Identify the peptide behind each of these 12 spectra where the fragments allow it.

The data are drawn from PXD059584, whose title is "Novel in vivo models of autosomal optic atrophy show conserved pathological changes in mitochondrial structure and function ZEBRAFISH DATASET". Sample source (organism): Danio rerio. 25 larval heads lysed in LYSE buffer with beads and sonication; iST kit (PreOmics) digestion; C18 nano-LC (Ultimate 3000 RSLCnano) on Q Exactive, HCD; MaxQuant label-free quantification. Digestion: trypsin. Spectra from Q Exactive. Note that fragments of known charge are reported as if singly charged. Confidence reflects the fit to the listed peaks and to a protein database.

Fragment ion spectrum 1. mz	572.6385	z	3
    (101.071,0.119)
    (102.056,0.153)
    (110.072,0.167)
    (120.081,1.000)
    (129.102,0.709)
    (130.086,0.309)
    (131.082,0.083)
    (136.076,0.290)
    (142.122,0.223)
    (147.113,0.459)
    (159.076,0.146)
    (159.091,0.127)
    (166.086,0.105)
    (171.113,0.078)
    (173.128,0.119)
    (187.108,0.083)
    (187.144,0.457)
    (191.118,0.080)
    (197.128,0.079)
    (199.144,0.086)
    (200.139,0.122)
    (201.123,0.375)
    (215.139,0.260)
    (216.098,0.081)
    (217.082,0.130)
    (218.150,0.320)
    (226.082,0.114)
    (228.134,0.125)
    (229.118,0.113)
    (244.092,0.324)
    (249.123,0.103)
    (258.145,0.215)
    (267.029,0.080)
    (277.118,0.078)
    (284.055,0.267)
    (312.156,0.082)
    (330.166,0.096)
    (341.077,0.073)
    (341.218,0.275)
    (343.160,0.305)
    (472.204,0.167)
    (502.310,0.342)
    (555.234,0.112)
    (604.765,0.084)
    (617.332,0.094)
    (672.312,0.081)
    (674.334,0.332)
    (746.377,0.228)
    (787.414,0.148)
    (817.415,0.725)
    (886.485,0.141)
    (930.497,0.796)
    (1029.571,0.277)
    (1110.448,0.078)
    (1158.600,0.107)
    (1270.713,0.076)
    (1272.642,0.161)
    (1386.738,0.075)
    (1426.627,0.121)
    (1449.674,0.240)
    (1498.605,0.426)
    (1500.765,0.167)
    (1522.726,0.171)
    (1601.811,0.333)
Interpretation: ITDINEVIAEDQRAK with an M+1 precursor
Assignment confidence: 99%
Calculated monoisotopic mass: 1713.8897 Da
Species: Danio rerio
Identified fragments: 930.497 -> y8 | 817.415 -> y7 | 129.102 -> y1-H2O | 147.113 -> y1 | 187.144 -> a2 | 201.123 -> y2-NH3 | 502.310 -> y4 | 1601.811 -> y14 | 244.092 -> internal-NE | 218.150 -> y2 | 130.086 -> y1-NH3 | 343.160 -> internal-DIN | 1029.571 -> y9 | 215.139 -> b2 | 746.377 -> y6 | 472.204 -> internal-DINE | 1500.765 -> y13 | 1272.642 -> y11 | 102.056 -> E immonium | 217.082 -> internal-TD | 228.134 -> internal-IN | 200.139 -> y2-H2O | 101.071 -> Q immonium | 226.082 -> internal-NE-H2O | 229.118 -> internal-DI | 1158.600 -> y10 | 330.166 -> b3 | 617.332 -> y5 | 312.156 -> b3-H2O | 216.098 -> internal-NE-CO | 197.128 -> b2-H2O

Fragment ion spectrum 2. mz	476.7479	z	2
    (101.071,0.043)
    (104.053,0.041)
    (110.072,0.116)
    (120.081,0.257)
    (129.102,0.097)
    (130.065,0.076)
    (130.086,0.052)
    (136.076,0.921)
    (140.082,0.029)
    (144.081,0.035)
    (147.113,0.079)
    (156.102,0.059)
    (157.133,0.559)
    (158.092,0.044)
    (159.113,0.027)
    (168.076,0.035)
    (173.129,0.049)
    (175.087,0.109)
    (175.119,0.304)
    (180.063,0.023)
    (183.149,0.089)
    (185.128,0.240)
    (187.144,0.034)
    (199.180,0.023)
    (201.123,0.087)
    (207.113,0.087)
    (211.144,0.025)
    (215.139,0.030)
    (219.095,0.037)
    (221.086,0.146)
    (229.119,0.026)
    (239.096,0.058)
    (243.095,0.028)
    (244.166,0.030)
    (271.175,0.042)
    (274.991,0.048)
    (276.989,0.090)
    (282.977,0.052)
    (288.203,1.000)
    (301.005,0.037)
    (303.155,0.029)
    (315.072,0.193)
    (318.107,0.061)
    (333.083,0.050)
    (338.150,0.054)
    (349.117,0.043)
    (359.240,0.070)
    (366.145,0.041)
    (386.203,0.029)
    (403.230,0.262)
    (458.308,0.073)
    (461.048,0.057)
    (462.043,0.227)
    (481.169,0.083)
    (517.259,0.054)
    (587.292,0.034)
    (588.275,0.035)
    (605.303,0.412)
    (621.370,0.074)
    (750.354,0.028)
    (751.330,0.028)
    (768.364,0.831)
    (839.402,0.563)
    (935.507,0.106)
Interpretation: LAYW[Oxidation]DIR
Assignment confidence: 90%
Calculated monoisotopic mass: 951.4814 Da
Precursor error: -0.2 ppm
Identified fragments: 288.203 -> y2 | 136.076 -> Y immonium | 768.364 -> y5 | 839.402 -> y6 | 157.133 -> a2 | 605.303 -> y4 | 175.119 -> y1 | 403.230 -> y3 | 185.128 -> b2 | 201.123 -> internal-DI-CO | 481.169 -> internal-YW[Oxidation]D | 318.107 -> internal-W[Oxidation]D | 338.150 -> internal-YW[Oxidation]-CO | 158.092 -> y1-NH3 | 271.175 -> y2-NH3 | 366.145 -> internal-YW[Oxidation] | 588.275 -> y4-NH3 | 587.292 -> y4-H2O | 303.155 -> y4²⁺ | 386.203 -> y3-NH3 | 750.354 -> y5-H2O | 229.119 -> internal-DI

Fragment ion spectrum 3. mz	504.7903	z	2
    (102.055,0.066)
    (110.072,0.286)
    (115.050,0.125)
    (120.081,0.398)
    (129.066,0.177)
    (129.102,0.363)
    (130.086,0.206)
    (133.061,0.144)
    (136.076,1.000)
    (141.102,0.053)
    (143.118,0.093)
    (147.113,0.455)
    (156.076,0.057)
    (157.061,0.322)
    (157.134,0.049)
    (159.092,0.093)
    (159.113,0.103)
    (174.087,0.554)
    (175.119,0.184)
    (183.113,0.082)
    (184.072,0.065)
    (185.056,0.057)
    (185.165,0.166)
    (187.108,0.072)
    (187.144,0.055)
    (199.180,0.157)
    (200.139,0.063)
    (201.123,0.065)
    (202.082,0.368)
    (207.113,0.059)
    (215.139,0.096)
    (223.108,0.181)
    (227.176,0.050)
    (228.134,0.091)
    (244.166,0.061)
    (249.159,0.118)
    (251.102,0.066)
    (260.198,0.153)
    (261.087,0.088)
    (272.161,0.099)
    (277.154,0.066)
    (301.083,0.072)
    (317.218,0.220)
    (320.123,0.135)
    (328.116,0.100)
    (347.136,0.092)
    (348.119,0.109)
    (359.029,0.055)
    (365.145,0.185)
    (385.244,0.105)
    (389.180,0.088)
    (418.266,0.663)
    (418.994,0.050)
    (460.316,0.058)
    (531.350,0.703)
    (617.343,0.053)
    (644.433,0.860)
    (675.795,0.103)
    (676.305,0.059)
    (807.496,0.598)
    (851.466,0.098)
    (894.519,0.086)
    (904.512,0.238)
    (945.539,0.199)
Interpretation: NSYLITGLK
Assignment confidence: 99%
Calculated monoisotopic mass: 1007.5651 Da
Precursor error: +0.9 ppm
Species: Danio rerio
Identified fragments: 136.076 -> Y immonium | 644.433 -> y6 | 531.350 -> y5 | 418.266 -> y4 | 807.496 -> y7 | 174.087 -> a2 | 147.113 -> y1 | 202.082 -> b2 | 129.102 -> y1-H2O | 317.218 -> y3 | 130.086 -> y1-NH3 | 365.145 -> b3 | 223.108 -> internal-SY-CO | 199.180 -> internal-LI-CO | 260.198 -> y2 | 249.159 -> internal-YL-CO | 348.119 -> b3-NH3 | 385.244 -> internal-LITG | 272.161 -> internal-ITG | 215.139 -> internal-IT | 347.136 -> b3-H2O | 251.102 -> internal-SY | 277.154 -> internal-YL | 184.072 -> b2-H2O | 201.123 -> y4-NH3²⁺ | 185.056 -> b2-NH3 | 187.144 -> internal-IT-CO | 227.176 -> internal-LI

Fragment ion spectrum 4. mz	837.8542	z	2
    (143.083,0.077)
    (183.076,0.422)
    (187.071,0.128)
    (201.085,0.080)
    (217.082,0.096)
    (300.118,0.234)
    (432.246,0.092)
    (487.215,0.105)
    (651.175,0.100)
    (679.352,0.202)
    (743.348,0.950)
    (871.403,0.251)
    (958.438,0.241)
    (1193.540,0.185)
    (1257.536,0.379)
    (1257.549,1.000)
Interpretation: GESGSP[Oxidation]GESGAP[Oxidation]GPM[Oxidation]GPR
Assignment confidence: 20%
Next best: GESGSP[Oxidation]GESGAP[Oxidation]GPMGP[Oxidation]R, 5%; GESGSP[Oxidation]GESGAP[Oxidation]GP[Oxidation]MGPR, 5%; another sequence or form, 70%
Identified fragments (best match): 1257.549 -> y13 | 743.348 -> y7 | 183.076 -> internal-SP[Oxidation]-H2O | 871.403 -> y9 | 958.438 -> y10 | 300.118 -> internal-P[Oxidation]GE | 679.352 -> y7-CH4SO | 187.071 -> b2 | 217.082 -> internal-ES | 201.085 -> internal-SP[Oxidation]

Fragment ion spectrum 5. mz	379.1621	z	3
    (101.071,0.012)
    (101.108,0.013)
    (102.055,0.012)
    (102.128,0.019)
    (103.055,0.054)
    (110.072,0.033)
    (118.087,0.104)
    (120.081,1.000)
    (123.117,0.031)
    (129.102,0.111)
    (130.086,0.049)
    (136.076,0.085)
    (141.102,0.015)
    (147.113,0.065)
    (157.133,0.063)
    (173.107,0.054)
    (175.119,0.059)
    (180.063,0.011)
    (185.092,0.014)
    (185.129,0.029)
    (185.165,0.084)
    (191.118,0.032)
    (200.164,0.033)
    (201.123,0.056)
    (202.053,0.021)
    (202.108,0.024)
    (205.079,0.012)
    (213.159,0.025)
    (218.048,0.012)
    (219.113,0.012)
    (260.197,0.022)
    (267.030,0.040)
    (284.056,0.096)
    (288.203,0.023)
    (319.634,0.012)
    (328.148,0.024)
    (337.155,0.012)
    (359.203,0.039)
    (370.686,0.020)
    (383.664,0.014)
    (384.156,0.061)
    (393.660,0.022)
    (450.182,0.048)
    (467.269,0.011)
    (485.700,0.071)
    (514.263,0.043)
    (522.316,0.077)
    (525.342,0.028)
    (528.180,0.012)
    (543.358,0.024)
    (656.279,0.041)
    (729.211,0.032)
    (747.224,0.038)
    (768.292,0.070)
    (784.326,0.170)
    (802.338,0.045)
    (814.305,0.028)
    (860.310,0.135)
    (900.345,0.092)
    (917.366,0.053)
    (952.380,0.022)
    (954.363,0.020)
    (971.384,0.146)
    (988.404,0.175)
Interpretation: FADENFNLK, carrying a calcium ion in place of two protons (+37.947 Da) at an undetermined site
Assignment confidence: 90%
Species: Danio rerio
Identified fragments: 120.081 -> F immonium | 988.404 -> y8 | 784.326 -> y6-H2O | 971.384 -> y8-NH3 | 129.102 -> y1-H2O | 900.345 -> y7-NH3 | 485.700 -> y8-H2O²⁺ | 147.113 -> y1 | 917.366 -> y7 | 130.086 -> y1-NH3 | 450.182 -> y7-H2O²⁺ | 802.338 -> y6 | 191.118 -> a2 | 260.197 -> y2 | 101.108 -> K immonium | 219.113 -> b2

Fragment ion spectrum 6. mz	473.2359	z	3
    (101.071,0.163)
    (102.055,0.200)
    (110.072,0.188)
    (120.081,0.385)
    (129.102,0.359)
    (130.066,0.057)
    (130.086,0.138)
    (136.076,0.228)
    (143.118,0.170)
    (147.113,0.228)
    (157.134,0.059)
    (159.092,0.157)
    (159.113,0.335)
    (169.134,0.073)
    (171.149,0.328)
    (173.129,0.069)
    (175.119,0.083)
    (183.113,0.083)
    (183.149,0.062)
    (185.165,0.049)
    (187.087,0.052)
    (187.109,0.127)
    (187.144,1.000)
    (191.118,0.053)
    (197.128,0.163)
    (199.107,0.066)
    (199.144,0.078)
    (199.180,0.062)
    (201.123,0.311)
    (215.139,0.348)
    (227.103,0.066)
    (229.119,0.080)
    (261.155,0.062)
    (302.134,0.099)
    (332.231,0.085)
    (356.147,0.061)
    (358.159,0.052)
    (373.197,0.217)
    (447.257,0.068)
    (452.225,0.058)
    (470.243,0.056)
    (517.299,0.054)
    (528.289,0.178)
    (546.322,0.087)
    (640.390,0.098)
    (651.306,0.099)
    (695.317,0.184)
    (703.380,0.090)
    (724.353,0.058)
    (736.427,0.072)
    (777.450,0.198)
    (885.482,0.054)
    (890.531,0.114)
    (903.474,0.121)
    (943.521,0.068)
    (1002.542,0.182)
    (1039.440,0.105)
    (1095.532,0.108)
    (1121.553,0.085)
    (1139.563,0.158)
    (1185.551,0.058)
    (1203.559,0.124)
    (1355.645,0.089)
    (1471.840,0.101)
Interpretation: TLTLIDTGIGM[Oxidation]TK plus a calcium ion in place of two protons (+37.947 Da), site not determined
Assignment confidence: 30%
Next best: TLTIIDTGIGM[Oxidation]TK, carrying a calcium ion in place of two protons (+37.947 Da) at an undetermined site, 10%; another sequence or form, 60%
Identified fragments (best match): 187.144 -> a2 | 129.102 -> y1-H2O | 215.139 -> b2 | 147.113 -> y1 | 197.128 -> b2-H2O | 1139.563 -> y11-CH4SO | 130.086 -> y1-NH3 | 1203.559 -> y11 | 1185.551 -> y11-H2O

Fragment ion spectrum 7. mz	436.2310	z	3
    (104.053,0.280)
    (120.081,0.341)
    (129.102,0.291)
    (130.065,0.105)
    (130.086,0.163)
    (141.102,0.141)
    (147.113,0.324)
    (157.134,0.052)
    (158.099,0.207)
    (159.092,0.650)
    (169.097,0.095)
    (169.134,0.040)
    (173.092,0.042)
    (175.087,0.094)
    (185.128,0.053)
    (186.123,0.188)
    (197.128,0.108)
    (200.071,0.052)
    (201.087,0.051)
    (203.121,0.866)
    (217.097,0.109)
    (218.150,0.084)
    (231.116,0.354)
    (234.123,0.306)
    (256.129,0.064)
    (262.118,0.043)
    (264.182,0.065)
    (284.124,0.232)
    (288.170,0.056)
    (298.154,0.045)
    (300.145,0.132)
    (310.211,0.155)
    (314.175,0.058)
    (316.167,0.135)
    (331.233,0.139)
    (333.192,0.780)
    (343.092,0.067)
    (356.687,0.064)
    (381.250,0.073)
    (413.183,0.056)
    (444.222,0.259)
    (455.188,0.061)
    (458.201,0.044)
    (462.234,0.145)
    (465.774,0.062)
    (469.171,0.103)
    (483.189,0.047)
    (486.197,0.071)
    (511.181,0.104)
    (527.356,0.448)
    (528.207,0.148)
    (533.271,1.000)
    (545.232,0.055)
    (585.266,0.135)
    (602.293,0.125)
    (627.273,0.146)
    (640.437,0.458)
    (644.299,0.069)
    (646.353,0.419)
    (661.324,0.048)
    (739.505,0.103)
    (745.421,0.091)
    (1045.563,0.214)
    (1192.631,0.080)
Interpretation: NFDK[Carbamidomethyl]VLAEWK
Assignment confidence: 75%
Next best: another sequence or form, 25%
Identified fragments: 533.271 -> y4 | 333.192 -> y2 | 159.092 -> W immonium | 646.353 -> y5 | 120.081 -> F immonium | 147.113 -> y1 | 234.123 -> a2 | 129.102 -> y1-H2O | 444.222 -> y3-H2O | 1045.563 -> y8 | 130.086 -> y1-NH3 | 462.234 -> y3 | 316.167 -> y2-NH3 | 745.421 -> y6 | 1192.631 -> y9 | 644.299 -> b5-NH3 | 465.774 -> y7²⁺ | 545.232 -> b4-NH3 | 185.128 -> internal-LA | 157.134 -> internal-LA-CO | 201.087 -> internal-AE | 661.324 -> b5 | 262.118 -> b2 | 173.092 -> internal-AE-CO

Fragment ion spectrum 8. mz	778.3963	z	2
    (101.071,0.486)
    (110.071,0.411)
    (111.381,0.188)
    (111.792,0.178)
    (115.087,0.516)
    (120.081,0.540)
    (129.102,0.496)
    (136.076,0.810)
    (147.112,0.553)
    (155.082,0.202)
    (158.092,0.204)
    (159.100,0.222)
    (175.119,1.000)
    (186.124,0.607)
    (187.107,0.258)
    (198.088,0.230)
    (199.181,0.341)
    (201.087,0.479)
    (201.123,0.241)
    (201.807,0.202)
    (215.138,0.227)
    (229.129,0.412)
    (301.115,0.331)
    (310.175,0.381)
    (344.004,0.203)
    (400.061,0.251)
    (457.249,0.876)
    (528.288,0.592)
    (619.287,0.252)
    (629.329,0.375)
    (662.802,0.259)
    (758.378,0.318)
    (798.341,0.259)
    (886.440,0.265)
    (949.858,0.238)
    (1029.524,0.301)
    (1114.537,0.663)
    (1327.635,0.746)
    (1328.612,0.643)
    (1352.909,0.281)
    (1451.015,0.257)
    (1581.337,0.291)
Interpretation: ARGGVDLQETAPQGR with an M+1 precursor
Assignment confidence: 90%
Calculated monoisotopic mass: 1553.7910 Da
Species: Danio rerio
Identified fragments: 175.119 -> y1 | 457.249 -> y4 | 1327.635 -> y13 | 1114.537 -> y10 | 528.288 -> y5 | 101.071 -> Q immonium | 629.329 -> y6 | 758.378 -> y7 | 886.440 -> y8 | 158.092 -> y1-NH3

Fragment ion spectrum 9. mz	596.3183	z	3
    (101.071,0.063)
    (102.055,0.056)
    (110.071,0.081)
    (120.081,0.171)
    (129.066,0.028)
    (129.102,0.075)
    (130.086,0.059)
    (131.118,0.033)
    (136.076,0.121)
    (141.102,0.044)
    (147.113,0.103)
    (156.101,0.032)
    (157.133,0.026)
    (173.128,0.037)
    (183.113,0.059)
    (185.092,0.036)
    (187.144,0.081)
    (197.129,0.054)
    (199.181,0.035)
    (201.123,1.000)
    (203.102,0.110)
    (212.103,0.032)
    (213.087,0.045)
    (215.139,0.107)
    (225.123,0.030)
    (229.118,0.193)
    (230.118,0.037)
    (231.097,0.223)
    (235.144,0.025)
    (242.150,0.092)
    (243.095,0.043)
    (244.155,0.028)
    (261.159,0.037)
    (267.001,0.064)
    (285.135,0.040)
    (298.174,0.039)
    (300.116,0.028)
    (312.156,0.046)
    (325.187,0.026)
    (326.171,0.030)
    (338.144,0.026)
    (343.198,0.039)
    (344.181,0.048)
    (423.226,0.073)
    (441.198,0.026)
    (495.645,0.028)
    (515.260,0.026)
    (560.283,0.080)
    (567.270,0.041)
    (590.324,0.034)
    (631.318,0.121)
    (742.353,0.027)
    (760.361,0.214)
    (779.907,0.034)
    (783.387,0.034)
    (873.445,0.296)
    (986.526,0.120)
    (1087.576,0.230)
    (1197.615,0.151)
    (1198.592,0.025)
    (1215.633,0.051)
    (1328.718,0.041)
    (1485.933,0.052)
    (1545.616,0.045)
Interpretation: DLTELQTLIEAHFEK
Assignment confidence: 90%
Calculated monoisotopic mass: 1785.9149 Da
Precursor error: +10.2 ppm
Species: Danio rerio
Identified fragments: 201.123 -> a2 | 873.445 -> y7 | 1087.576 -> y9 | 231.097 -> internal-TE | 760.361 -> y6 | 229.118 -> b2 | 120.081 -> F immonium | 1197.615 -> y10-H2O | 631.318 -> y5 | 986.526 -> y8 | 203.102 -> internal-TE-CO | 215.139 -> internal-LT | 147.113 -> y1 | 242.150 -> internal-LQ | 187.144 -> internal-LT-CO | 110.071 -> H immonium | 560.283 -> y4 | 129.102 -> y1-H2O | 423.226 -> y3 | 101.071 -> Q immonium | 130.086 -> y1-NH3 | 102.055 -> E immonium | 197.129 -> internal-LT-H2O | 1215.633 -> y10 | 344.181 -> internal-LTE | 312.156 -> b3-H2O | 213.087 -> internal-TE-H2O | 1328.718 -> y11 | 285.135 -> internal-HF | 343.198 -> internal-LQT | 779.907 -> y13²⁺ | 783.387 -> b7-H2O | 326.171 -> internal-LTE-H2O | 742.353 -> y6-H2O | 338.144 -> internal-EAH | 325.187 -> internal-LQT-H2O | 441.198 -> b4-H2O

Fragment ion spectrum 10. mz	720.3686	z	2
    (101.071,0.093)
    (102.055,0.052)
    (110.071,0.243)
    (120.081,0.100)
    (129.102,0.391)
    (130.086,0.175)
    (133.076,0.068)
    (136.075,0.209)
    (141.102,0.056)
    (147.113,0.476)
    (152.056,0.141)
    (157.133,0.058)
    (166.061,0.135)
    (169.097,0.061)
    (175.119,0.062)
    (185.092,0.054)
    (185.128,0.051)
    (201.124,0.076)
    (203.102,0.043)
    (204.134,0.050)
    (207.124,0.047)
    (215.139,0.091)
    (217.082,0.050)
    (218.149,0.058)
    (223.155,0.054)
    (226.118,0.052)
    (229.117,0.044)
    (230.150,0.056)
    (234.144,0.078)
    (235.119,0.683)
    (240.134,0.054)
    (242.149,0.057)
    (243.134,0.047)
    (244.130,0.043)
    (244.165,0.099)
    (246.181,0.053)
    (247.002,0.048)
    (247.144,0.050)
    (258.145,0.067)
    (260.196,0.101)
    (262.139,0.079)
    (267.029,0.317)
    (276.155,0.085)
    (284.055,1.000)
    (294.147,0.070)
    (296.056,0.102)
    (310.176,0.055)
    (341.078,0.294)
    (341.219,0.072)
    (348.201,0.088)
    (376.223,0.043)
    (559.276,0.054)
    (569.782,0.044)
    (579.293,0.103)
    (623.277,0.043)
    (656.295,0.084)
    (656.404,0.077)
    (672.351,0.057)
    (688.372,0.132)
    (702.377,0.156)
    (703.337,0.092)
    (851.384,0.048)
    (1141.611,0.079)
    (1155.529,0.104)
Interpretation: PHIQLDIGSGQM[Oxidation]K
Assignment confidence: 99%
Calculated monoisotopic mass: 1438.7238 Da
Precursor error: -0.8 ppm
Species: Danio rerio
Identified fragments: 235.119 -> b2 | 147.113 -> y1 | 129.102 -> y1-H2O | 110.071 -> H immonium | 130.086 -> y1-NH3 | 101.071 -> Q immonium | 348.201 -> b3 | 1141.611 -> y11-CH4SO | 294.147 -> y2 | 258.145 -> internal-IGS | 230.150 -> y2-CH4SO | 240.134 -> internal-IGS-H2O | 851.384 -> y8 | 207.124 -> a2 | 623.277 -> y6

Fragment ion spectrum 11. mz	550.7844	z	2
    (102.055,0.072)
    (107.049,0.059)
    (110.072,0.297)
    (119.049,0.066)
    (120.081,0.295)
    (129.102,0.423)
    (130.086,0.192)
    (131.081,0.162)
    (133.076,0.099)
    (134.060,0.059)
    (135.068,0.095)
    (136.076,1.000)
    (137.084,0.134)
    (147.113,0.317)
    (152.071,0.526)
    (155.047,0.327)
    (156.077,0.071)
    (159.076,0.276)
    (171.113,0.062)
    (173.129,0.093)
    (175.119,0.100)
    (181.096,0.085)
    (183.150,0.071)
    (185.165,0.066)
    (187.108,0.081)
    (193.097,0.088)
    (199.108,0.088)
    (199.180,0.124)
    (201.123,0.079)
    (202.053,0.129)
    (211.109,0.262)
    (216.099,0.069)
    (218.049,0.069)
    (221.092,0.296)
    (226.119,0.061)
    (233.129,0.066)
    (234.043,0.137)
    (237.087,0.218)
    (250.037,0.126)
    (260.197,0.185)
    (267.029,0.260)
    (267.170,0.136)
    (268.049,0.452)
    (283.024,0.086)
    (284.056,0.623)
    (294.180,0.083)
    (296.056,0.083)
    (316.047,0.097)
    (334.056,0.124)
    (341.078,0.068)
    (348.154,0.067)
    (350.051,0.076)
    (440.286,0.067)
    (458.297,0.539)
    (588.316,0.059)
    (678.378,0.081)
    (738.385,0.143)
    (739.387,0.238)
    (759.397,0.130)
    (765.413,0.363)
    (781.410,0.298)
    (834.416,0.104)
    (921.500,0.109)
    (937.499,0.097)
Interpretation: unassigned

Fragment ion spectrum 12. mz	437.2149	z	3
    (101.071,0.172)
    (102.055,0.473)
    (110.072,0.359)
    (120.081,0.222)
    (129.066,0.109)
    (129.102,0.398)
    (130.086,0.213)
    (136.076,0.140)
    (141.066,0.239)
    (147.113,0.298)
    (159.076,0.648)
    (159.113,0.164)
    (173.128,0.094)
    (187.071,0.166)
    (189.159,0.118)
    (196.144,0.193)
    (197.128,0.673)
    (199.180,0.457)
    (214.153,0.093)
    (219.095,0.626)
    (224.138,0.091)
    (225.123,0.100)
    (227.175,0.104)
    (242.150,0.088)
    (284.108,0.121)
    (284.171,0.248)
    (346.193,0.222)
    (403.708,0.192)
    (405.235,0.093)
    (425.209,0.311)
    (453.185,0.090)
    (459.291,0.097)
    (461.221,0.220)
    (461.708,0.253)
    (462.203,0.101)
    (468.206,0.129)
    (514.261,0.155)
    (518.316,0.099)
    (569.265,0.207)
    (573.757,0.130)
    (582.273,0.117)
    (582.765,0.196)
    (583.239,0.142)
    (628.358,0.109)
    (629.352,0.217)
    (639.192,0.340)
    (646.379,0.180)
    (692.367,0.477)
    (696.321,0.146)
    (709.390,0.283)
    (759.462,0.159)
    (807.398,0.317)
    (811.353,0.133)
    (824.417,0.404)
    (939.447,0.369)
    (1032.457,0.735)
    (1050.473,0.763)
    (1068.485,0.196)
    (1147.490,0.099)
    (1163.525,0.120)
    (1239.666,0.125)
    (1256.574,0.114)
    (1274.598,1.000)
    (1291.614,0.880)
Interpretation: QLEDDLVALQK with a calcium ion in place of two protons (+37.947 Da); the site is not settled
Assignment confidence: 90%
Species: Danio rerio
Identified fragments: 1050.473 -> y9-H2O | 102.055 -> E immonium | 824.417 -> y7 | 129.102 -> y1-H2O | 939.447 -> y8 | 639.192 -> b5 | 807.398 -> y7-NH3 | 147.113 -> y1 | 461.708 -> y8-NH3²⁺ | 461.221 -> y8-H2O²⁺ | 130.086 -> y1-NH3 | 1068.485 -> y9 | 403.708 -> y7-H2O²⁺ | 101.071 -> a1 | 468.206 -> b4-H2O | 1163.525 -> b10 | 225.123 -> b2-NH3 | 459.291 -> y4 | 214.153 -> a2 | 224.138 -> b2-H2O | 242.150 -> b2